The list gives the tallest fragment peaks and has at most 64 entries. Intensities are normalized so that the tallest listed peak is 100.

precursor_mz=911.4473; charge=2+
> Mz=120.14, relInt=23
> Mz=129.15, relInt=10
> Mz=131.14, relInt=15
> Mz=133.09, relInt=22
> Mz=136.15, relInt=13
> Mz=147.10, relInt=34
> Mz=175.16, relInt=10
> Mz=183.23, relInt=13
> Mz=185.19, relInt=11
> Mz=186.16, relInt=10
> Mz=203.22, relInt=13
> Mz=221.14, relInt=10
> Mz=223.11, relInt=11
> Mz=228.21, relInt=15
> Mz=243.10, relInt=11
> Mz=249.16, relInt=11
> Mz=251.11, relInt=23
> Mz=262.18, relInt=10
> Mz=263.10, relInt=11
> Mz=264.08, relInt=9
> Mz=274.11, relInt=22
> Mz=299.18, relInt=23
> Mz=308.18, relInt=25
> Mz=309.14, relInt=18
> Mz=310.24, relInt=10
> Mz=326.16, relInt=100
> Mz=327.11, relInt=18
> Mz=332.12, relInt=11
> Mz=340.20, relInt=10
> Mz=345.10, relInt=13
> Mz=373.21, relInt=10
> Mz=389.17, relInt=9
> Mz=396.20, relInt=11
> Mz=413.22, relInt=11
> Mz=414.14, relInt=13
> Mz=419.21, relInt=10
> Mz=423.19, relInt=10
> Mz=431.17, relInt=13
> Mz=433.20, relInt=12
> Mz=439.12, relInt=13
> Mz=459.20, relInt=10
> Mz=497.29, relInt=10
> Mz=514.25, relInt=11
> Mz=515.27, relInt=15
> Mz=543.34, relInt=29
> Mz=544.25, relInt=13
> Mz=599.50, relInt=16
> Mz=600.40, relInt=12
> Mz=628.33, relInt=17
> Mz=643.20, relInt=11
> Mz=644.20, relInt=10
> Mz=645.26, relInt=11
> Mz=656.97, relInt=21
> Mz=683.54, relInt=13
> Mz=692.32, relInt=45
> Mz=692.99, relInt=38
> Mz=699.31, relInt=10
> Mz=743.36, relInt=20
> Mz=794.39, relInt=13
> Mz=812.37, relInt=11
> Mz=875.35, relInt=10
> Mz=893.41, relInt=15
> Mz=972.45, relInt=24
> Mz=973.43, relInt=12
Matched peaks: immonium F 120.14; immonium Y 136.15; a2 223.11; b2 251.11; y2 326.16; b3-H2O 396.20; b3 414.14; y3 439.12; b4-H2O 497.29; b4 515.27; b5 628.33; b13^2 692.32; b6 743.36; b9 972.45; b9 13C 973.43
Proposed peptide: HLYTLDGGDIINALC[+57.0215]F [high, 99%]
Modified residues: carbamidomethylation on C15
Elemental formula: C82H124N20O25S
Precursor mass error: +1.8 ppm
Explained intensity: 33%
Bond coverage: 8 of 15
Protein: Small ribosomal subunit protein RACK1 (Rack1, P68040)
Organism: Mus musculus
Observed mass: 1820.880 Da
Order not fixed by the main ion series: H1-L2, G7-D9, I10-A13, C15-F16

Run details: The sample was sourced from Mus musculus. Digestion of the proteins employed trypsin. The data were collected using HCD fragmentation. Fragment masses are of low resolution, good to about 0.5 m/z.